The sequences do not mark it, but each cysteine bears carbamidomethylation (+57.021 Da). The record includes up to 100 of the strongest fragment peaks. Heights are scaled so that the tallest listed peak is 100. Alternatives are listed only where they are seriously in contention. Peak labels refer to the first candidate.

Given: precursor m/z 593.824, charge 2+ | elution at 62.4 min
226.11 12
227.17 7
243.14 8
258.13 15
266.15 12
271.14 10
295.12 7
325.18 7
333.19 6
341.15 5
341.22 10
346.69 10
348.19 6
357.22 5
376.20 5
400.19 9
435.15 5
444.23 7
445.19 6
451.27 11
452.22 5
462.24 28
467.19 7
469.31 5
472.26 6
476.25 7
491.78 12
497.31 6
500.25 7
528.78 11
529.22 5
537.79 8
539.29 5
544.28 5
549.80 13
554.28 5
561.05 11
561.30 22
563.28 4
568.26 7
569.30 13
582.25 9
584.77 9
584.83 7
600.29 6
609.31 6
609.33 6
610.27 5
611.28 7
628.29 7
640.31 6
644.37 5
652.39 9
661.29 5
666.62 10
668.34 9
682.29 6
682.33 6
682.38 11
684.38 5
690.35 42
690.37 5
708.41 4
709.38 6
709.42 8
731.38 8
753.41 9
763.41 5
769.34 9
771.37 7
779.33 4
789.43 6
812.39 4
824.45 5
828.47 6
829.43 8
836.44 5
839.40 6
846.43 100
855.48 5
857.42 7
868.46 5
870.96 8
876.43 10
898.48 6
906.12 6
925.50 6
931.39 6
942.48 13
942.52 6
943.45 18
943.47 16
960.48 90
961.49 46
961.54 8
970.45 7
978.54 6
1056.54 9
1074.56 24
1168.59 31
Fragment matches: y2 (333.19), y3 (462.24), y4 (561.30), y5 (690.35), y6 (789.43), y7 (846.43), y8 (960.48), b2 (227.17), b3 (341.22), b5 (497.31), y3-H2O (444.23), y4-NH3 (544.28), y8-H2O (942.48), y8-NH3 (943.45), y9-NH3 (1056.54), b6-NH3 (609.33), b7-NH3 (708.41), b8-H2O (836.44), a5 (469.31), precursor-H2O 2+ (584.83)
Sequences that fit:
1) LLNGVEVEWK (prob. 99%)
PTMs: none; Monoisotopic mass: 1185.6394 Da; Matched intensity: 37%; Backbone bonds with an ion: 7 of 9; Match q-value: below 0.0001; Protein match: Restriction modification system DNA specificity domain protein (Fjoh_4394, A5FBL2); Location: 7-16; Taxon: Flavobacterium johnsoniae

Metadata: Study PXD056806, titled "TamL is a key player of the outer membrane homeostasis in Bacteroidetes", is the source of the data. Sample species: Flavobacterium johnsoniae. Recorded for this sample: medium: CYE medium. Proteolytic enzyme: trypsin. Source instrument: timsTOF Pro.